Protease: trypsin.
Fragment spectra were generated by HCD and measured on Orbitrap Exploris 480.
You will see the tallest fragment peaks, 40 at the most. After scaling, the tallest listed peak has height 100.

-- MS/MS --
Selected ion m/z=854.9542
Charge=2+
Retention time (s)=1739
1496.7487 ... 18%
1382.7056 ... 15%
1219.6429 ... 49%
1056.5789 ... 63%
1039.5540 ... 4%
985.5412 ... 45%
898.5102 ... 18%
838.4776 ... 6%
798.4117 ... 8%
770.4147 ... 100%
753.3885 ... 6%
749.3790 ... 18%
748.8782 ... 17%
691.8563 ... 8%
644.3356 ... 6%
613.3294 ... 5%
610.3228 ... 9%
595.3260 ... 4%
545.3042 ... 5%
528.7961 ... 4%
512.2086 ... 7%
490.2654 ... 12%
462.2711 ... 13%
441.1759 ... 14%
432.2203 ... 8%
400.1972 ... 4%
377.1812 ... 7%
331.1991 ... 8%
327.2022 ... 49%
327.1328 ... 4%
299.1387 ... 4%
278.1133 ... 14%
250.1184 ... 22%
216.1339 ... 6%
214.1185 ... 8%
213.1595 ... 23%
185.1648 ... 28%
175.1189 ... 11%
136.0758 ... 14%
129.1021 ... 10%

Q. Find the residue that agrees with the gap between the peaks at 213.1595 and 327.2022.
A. The distance between the peaks is 114.0427, which fits the residue mass of asparagine (N), 114.0429.

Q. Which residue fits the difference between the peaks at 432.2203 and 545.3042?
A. A difference of 113.0839 is observed; it matches leucine or isoleucine (L/I), residue mass 113.0841.

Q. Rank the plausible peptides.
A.
  IVNYYASKPQIQER (confident)

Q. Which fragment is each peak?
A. Imm-Y 136.0758, y1 175.1189, a2 185.1648, b2 213.1595, int(VN) 214.1185, int(SK) 216.1339, int(NY-CO) 250.1184, int(NY) 278.1133, int(YY-CO) 299.1387, int(YY) 327.1328, b3 327.2022, int(VNY) 377.1812, y3 432.2203, int(NYY) 441.1759, a4 462.2711, b4 490.2654, y9(2+) 528.7961, y4 545.3042, y10(2+) 610.3228, y11(2+) 691.8563, y12(2+) 748.8782, y12(2+) isotope 749.3790, y6-NH3 753.3885, y6 770.4147, y13(2+) 798.4117, y7 898.5102, y8 985.5412, y9-NH3 1039.5540, y9 1056.5789, y10 1219.6429, y11 1382.7056, y12 1496.7487

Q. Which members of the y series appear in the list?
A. y1, y3, y4, y6, y7, y8, y9, y10, y11, y12 and y13.

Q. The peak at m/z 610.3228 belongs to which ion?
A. It is y10(2+) at m/z 610.3228: the last 10 residues (YASKPQIQER), charge 2+.

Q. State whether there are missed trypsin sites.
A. None present.